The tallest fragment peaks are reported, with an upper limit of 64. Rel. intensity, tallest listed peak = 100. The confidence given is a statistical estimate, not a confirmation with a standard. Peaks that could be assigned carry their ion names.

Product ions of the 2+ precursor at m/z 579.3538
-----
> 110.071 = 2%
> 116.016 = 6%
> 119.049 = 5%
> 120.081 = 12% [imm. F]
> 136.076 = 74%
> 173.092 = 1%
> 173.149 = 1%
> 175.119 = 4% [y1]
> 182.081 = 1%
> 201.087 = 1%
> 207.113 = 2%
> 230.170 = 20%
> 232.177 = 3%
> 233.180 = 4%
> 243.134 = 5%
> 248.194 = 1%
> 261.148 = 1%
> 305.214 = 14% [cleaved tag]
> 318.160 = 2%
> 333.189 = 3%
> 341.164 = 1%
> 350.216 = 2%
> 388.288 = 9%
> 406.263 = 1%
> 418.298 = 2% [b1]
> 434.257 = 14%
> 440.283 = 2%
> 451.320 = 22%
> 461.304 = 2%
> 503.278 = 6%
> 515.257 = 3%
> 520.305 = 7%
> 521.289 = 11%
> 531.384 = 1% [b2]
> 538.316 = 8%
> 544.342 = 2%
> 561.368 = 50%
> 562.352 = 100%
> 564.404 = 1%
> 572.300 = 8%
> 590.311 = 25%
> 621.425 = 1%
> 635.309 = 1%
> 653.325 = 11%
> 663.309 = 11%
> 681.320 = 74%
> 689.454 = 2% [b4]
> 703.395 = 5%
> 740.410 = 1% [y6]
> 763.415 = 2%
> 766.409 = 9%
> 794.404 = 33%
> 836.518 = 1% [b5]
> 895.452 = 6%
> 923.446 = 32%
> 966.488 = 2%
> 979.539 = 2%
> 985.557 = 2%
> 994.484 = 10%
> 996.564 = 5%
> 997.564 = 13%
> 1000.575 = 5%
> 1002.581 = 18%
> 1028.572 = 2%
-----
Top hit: [TMTpro]-LLGTFFR [90%]
Calculated monoisotopic mass: 1156.6929 Da; Precursor mass error: +0.1 ppm; Precursor neutral mass: 1156.693 Da

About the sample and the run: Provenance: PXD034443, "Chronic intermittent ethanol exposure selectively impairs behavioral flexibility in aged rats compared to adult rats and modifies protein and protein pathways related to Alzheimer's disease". Organism of origin: Rattus norvegicus. Conditions of this sample: material: hippocampus; time: young adult (8 weeks old at start); tmt mix: ethanol gavage and water gavage rats; fraction: 5. The sample was digested using trypsin. Tandem mass spectra were obtained on Q Exactive HF.